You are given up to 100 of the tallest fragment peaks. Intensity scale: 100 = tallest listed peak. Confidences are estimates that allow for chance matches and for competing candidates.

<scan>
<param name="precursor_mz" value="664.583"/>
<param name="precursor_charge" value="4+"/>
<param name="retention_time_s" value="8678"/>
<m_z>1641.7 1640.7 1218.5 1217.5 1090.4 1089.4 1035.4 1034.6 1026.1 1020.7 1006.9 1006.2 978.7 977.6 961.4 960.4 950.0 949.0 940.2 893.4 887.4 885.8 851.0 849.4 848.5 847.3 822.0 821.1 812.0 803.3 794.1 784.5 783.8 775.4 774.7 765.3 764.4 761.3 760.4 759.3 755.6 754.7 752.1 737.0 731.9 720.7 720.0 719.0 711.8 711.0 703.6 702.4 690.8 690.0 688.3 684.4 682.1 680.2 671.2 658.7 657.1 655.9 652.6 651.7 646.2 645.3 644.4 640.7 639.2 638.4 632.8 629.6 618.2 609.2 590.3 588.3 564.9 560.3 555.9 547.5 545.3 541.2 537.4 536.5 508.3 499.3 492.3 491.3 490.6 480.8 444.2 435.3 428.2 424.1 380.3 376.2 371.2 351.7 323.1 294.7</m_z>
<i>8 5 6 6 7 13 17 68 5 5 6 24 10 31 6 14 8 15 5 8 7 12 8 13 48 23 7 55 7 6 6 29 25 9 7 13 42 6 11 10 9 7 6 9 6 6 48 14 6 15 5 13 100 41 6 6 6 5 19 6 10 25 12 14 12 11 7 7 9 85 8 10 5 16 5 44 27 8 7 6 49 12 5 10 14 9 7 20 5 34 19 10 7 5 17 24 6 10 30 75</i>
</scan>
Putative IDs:
* (+229.16)-IDC(+57.02)DNLEQYFIQQGGGPDK(+229.16) - 0.99
Elemental formula: C110[13C]8H181N27[15N]2O38S
Theoretical neutral mass: 2654.3052 Da
From protein: ATP-dependent RNA helicase DDX1 (DDX1, Q92499)
Residues whose order the peaks leave open: I1-C3, D4-N5
Assignments: 294.7: y3(2+), 323.1: y4(2+), 351.7: y5(2+), 376.2: y1, 380.3: y6(2+), 444.2: y7(2+), 480.8: b6(2+), 491.3: y2, 492.3: y2 iso1, 508.3: y8(2+), 545.3: b7(2+), 564.9: y9(2+), 588.3: y3, 590.3: a3, 618.2: b3, 638.4: y10(2+), 645.3: y4, 684.4: y5-18, 690.8: b9(2+), 702.4: y5, 711.0: y11-18(2+), 720.0: y11(2+), 759.3: y6, 764.4: b10(2+), 783.8: y12(2+), 812.0: b11-18(2+), 821.1: b11(2+), 847.3: b5, 848.5: y13(2+), 887.4: y7, 949.0: b13(2+), 960.4: b6, 961.4: b6 iso1, 977.6: b14(2+), 1006.2: b15(2+), 1034.6: b16(2+), 1089.4: b7, 1090.4: b7 iso1, 1217.5: b8, 1218.5: b8 iso1, 1640.7: b11

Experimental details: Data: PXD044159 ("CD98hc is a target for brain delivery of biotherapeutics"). Sampled organism(s): Homo sapiens. Proteolytic enzyme: trypsin. Setup: Orbitrap Fusion, CID. Low-resolution MS/MS; allow 0.5 m/z on fragment masses.